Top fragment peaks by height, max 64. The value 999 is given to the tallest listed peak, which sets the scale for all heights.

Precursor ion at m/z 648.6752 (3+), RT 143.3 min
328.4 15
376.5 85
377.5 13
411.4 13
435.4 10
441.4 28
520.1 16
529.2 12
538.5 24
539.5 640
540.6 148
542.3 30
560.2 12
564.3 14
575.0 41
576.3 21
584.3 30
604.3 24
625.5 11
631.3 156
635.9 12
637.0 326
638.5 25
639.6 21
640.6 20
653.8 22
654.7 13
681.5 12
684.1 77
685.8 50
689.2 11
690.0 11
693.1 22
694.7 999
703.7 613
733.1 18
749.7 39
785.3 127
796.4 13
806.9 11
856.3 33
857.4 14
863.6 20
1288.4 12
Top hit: EAGGNMSIQFLGTVYK[TMT6plex] (confidence 0.85)
PTMs: a TMT 6/10/11-plex tag on K16
Elemental formula: C84[13C]4H139N20[15N]O26S
Calculated monoisotopic mass: 1943.0025 Da
Intensity explained: 75%
Cleavages seen: 5 of 15
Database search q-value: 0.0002
Source protein: Propionyl-CoA carboxylase alpha chain, mitochondrial (Pcca, Q91ZA3)
Residues: 616-631
Protein's organism: Mus musculus
Order taken from the database: E1-M6, S7-L11, G12-T13
Interpreted peaks:
ion	m/z
y1	376.5
y2	539.5
y3	638.5
y10(2+)	693.1
b11(2+)	575.0
b13(2+)	653.8
b14(2+)	703.7
b15(2+)	785.3
y10-H2O(2+)	684.1
y11-H2O(2+)	749.7
y14-H2O(2+)	863.6
b6-H2O	542.3
b14-H2O(2+)	694.7
y1 iso1	377.5
y2 iso1	540.6

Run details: Species of origin: Mus musculus. Recorded for this sample: strain: C2C12; material: myoblast cells; treatment: APEX-galectin-1 proximity labeling; extract: streptavidin enrichment of biotinylated proteins. Peptides were generated by digestion with trypsin. The measurements used Orbitrap Fusion as the mass spectrometer and CID for fragmentation. The fragment scans are low resolution (about ±0.5 m/z).